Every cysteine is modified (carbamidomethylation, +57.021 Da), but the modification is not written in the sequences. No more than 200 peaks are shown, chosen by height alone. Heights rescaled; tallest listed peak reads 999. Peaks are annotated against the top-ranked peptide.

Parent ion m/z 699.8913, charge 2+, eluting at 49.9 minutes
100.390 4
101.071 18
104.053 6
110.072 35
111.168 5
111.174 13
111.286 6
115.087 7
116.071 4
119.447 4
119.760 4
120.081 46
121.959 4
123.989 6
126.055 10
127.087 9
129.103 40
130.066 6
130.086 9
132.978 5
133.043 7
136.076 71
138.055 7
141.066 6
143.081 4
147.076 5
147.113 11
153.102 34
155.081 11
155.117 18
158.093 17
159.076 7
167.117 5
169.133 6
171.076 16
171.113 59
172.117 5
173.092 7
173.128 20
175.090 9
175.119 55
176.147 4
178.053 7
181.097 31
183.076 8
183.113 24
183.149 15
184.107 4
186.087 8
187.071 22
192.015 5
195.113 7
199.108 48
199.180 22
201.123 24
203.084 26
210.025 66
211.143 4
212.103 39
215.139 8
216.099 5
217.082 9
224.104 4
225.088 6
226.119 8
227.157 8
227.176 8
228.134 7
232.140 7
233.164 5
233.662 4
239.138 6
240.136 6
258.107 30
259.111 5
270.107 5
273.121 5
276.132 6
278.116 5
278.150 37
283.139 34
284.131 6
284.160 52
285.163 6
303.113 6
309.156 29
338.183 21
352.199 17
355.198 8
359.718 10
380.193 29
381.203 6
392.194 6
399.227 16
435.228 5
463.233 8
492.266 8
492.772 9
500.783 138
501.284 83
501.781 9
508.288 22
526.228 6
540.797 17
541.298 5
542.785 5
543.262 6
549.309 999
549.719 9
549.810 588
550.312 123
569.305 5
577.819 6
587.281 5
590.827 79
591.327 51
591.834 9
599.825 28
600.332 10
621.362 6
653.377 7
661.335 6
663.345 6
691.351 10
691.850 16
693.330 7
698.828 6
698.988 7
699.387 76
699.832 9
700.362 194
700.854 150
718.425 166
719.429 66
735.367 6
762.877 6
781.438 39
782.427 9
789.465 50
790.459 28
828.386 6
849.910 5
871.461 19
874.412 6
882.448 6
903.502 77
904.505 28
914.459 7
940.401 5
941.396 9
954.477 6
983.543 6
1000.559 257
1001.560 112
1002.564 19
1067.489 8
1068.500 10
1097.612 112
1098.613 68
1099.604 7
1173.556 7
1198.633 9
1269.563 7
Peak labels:
  136.08 immonium Y
  158.09 y1-NH3
  167.12 internal-PP-CO
  171.11 internal-IG
  172.12 internal-IG iso1
  173.13 a2
  175.12 y1
  181.10 internal-TP-H2O
  183.11 b2-H2O
  183.15 internal-PI-CO
  184.11 internal-PN-CO
  186.09 internal-NA
  195.11 internal-PP
  199.11 internal-TP
  201.12 b2
  211.14 internal-PI
  212.10 internal-PN
  283.14 internal-PNA
  284.16 b3-H2O
  285.16 b3-H2O iso1
  309.16 internal-PPN
  338.18 y2
  359.72 y6 2+
  380.19 internal-PPNA
  399.23 b4
  492.27 y9-NH3 2+
  492.77 y9-NH3 2+ iso1
  500.78 y9 2+
  501.28 y9 2+ iso1
  501.78 y9 2+ iso2
  508.29 y4
  540.80 y10-NH3 2+
  541.30 y10-NH3 2+ iso1
  549.31 y10 2+
  549.81 y10 2+ iso1
  550.31 y10 2+ iso2
  590.83 y11-H2O 2+
  591.33 y11-H2O 2+ iso1
  591.83 y11-H2O 2+ iso2
  663.35 b7-H2O
  718.43 y6
  719.43 y6 iso1
  789.47 y7
  903.50 y8
  904.51 y8 iso1
  1000.56 y9
  1001.56 y9 iso1
  1002.56 y9 iso2
  1097.61 y10
  1098.61 y10 iso1
Top candidate: LSTPPNAPIGLYR
How sure: very strong, 99%
Formula: C64H103N17O18; Precursor error: +1.0 ppm; Share of listed intensity explained: 70%; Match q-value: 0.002; Protein match: Protein-glutamine gamma-glutamyltransferase 2 (TGM2, A0ABI7XYT1); Taxon: Felis catus; Measured neutral mass: 1397.768 Da; Cleavage: one end was not made by the enzyme; Order not shown by the fragments: L1-S2, P8-I9, G10-L11

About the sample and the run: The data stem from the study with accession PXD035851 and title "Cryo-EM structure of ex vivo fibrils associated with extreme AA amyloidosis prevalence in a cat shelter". Origin (species): Felis catus. Sample details: strain: domestic short hair; material: kidney; health: AA amyloidosis with renal failure; setting: animal shelter. Protease used: trypsin. Spectra from Q Exactive, fragmentation method HCD.